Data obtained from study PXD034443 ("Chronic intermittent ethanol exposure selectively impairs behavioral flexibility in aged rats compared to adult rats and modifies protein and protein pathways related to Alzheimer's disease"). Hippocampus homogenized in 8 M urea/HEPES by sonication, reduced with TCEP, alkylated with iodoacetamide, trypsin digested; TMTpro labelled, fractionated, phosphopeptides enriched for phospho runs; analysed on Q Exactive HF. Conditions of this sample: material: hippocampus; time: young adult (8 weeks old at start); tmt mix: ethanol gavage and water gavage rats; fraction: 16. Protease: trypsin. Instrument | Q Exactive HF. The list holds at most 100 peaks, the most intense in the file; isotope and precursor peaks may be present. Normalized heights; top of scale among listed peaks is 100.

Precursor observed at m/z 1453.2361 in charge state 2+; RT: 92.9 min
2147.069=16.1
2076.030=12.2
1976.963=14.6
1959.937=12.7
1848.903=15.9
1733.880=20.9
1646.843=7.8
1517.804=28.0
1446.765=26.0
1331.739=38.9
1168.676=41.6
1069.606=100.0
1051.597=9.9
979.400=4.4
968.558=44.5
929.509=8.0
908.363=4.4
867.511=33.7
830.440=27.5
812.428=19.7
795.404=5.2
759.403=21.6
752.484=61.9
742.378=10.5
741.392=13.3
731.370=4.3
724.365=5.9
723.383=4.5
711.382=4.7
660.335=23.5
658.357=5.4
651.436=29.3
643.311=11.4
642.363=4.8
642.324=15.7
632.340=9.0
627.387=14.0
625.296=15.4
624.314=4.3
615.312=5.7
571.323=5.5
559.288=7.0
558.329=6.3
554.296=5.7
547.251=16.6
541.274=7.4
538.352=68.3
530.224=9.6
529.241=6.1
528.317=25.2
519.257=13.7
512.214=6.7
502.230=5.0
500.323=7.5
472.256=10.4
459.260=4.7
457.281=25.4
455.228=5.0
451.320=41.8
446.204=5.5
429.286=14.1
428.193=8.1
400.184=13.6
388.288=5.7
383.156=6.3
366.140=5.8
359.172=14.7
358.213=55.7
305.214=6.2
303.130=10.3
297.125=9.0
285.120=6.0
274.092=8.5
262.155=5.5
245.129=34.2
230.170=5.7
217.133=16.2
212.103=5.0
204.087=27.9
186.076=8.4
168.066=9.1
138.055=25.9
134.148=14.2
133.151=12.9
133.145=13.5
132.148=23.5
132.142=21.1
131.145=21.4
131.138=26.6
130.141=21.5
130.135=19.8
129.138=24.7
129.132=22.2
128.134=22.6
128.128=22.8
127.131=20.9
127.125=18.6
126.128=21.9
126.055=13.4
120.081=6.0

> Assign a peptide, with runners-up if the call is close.
TSNPFLVAVQDSEADYVTTDTLSK(tmtpro)
Confidence in the match: 99%

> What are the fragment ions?
- 1069.606: y7
- 538.352: y2
- 752.484: y4
- 358.213: int. PFL
- 968.558: y6
- 451.320: y1
- 1168.676: y8
- 1331.739: y9
- 245.129: int. PF
- 867.511: y5
- 651.436: y3
- 1517.804: y11
- 830.440: b8
- 131.138: reporter
- 1446.765: y10
- 457.281: int. PFLV
- 528.317: int. PFLVA
- 129.138: reporter
- 660.335: b6
- 132.148: reporter
- 128.128: reporter
- 128.134: reporter
- 129.132: reporter
- 126.128: reporter
- 759.403: b7
- 130.141: reporter
- 131.145: reporter
- 132.142: reporter
- 127.131: reporter
- 1733.880: y13
- 130.135: reporter
- 812.428: b8-H2O
- 127.125: reporter
- 547.251: b5
- 217.133: int. PF-CO
- 2147.069: y17
- 1848.903: y14
- 642.324: b6-H2O
- 359.172: int. NPF
- 1976.963: y15
- 134.148: reporter
- 627.387: int. PFLVAV
- 519.257: a5
- 400.184: b4
- 133.145: reporter
- 741.392: b7-H2O
- 133.151: reporter
- 1959.937: y15-NH3
- 2076.030: y16
- 643.311: b6-NH3
- 742.378: b7-NH3
- 472.256: int. NPFL
- 303.130: b3
- 1051.597: y7-H2O
- 530.224: b5-NH3
- 632.340: a6
- 929.509: b9
- 1646.843: y12
- 383.156: b4-NH3
- 305.214: cleaved tag
- 529.241: b5-H2O
- 285.120: b3-H2O
- 120.081: imm(F)
- 446.204: int. SNPF
- 212.103: int. NP

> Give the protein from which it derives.
Reticulon-4 (Rtn4, Q9JK11), residues 491 to 514.

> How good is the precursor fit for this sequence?
m/z calculated: 1453.2355. Resulting error: +0.4 ppm.

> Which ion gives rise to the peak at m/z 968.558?
m/z 968.558 = y6; the last 6 residues (TDTLSK), charge 1+.